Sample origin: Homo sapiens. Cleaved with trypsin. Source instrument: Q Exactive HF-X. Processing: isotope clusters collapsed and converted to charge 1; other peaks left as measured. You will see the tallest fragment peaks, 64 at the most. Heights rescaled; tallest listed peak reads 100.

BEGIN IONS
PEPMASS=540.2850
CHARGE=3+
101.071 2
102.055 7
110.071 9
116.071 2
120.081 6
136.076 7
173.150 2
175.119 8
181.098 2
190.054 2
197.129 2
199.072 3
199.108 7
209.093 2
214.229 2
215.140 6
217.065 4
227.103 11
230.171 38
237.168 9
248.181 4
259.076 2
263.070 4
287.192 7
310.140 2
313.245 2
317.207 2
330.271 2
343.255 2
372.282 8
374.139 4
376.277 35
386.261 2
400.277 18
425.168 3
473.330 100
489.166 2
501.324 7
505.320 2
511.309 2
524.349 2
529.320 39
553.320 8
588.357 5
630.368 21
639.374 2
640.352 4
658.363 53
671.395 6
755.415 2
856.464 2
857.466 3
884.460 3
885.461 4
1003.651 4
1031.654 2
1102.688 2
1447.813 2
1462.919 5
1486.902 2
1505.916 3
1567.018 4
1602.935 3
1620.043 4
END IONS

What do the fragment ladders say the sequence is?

The precursor appears at m/z 540.2850 with charge 3+; its neutral mass is 1617.833 Da.

y-ion series, C-terminus onward, starting at 19.018 (water plus a proton):
y1 376.277: +357.259 = K(+229.16)
y2 473.330: +97.053 = P
y3 588.357: +115.027 = D
How far from the last y ion to MH+? 1030.48 = an unassigned stretch

b series, N-terminal end first, starting from the mass of a proton (1.007):
b1 287.192: +286.185 = G with the terminal +229.16
b2 400.277: +113.085 = L/I
b3 529.320: +129.043 = E
b4 658.363: +129.043 = E
b5 755.415: +97.052 = P
b6 884.460: +129.045 = E

Between the cleavages of b 884.460 and y 588.357, by the precursor mass: 147.03 = M(+15.99)

Peptide: [+229.1629]-GLEEPEM[+15.9949]DPK[+229.1629] | calculated mass: 1617.833 Da. The mass differences alone cannot distinguish L from I.

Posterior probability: 0.99
Labelled peaks: y2 = 473.330, b4 = 658.363, b3 = 529.320, whole tag = 230.171, y1 = 376.277, a4 = 630.368, b2 = 400.277, internal EP = 227.103, y2 2+ = 237.168, a2 = 372.282, Imm-E = 102.055, b1 = 287.192, a3 = 501.324, internal EP-CO = 199.108, y4-CH4SO = 671.395, y3 = 588.357, b4-H2O = 640.352, internal PEM[+15.9949] = 374.139, internal M[+15.9949]D = 263.070, b6 = 884.460, b5 = 755.415, internal PEM[+15.9949]D = 489.166, a6 = 856.464, b3-H2O = 511.309, internal EP-H2O = 209.093